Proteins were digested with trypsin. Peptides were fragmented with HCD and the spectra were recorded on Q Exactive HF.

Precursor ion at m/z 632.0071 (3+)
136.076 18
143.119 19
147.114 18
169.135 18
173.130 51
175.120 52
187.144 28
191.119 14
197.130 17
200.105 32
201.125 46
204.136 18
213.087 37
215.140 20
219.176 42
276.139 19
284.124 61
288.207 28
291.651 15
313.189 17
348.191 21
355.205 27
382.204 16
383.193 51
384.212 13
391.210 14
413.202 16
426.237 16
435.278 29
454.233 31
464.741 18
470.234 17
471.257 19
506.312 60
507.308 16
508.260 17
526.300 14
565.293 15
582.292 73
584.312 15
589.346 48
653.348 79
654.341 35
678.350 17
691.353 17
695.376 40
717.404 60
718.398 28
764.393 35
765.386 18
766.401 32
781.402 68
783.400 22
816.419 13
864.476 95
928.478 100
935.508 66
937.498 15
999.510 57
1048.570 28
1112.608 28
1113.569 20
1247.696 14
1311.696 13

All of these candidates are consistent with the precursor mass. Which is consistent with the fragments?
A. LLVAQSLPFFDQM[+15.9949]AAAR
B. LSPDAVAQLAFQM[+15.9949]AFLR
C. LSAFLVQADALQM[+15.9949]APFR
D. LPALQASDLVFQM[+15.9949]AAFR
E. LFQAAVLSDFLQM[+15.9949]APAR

B, which is LSPDAVAQLAFQM[+15.9949]AFLR. How many b and y ions does each candidate match? 1 for A, 15 for B, 4 for C, 1 for D and 1 for E.

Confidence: 0.99
Ion assignments: [(175.120, "y1"), (288.207, "y2"), (435.278, "y3"), (506.312, "y4"), (653.348, "y5"), (781.402, "y6"), (391.210, "y6²⁺"), (928.478, "y7"), (464.741, "y7²⁺"), (999.510, "y8"), (1112.608, "y9"), (1311.696, "y11"), (201.125, "b2"), (413.202, "b4"), (654.341, "b7"), (589.346, "y5-CH4SO"), (717.404, "y6-CH4SO"), (864.476, "y7-CH4SO"), (1247.696, "y11-CH4SO"), (565.293, "b6-H2O"), (764.393, "b8-H2O"), (765.386, "b8-NH3"), (173.130, "a2"), (284.124, "internal PDA"), (313.189, "internal AQL"), (383.193, "internal PDAV"), (454.233, "internal PDAVA"), (582.292, "internal PDAVAQ")]